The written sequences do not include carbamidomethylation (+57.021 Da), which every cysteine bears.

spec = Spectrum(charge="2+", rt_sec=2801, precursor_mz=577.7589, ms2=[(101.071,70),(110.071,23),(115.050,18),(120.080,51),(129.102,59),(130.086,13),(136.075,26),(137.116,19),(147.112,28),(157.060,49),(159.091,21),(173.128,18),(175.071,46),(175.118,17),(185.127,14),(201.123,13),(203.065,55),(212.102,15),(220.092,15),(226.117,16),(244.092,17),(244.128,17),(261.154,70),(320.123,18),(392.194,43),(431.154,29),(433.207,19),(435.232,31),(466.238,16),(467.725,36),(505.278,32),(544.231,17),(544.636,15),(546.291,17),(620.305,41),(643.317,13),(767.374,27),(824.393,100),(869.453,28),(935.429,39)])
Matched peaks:
mz,ion
147.11,y1 +K
261.15,y2 +N
392.19,y3 +M
505.28,y4 +L
620.31,y5 +D
767.37,y6 +F
824.39,y7 +G
203.07,b2 +SD
129.10,y1-H2O
130.09,y1-NH3
244.13,y2-NH3
935.43,y8-NH3
467.73,y8-H2O++
175.07,a2
244.09,internal DQ
320.12,internal GFD
433.21,internal GFDL
101.07,imm. Q
120.08,imm. F
Peptide candidates:
1. SDQGFDLMNK (high, 99%)
Modified residues: none; Molecular formula: C48H75N13O18S; Bonds covered: 8 of 9; Residues whose order the peaks leave open: S1-D2

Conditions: Organism of origin: Homo sapiens. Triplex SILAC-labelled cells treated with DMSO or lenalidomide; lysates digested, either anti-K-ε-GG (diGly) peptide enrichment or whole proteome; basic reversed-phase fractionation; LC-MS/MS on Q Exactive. Fragmentation was carried out by HCD.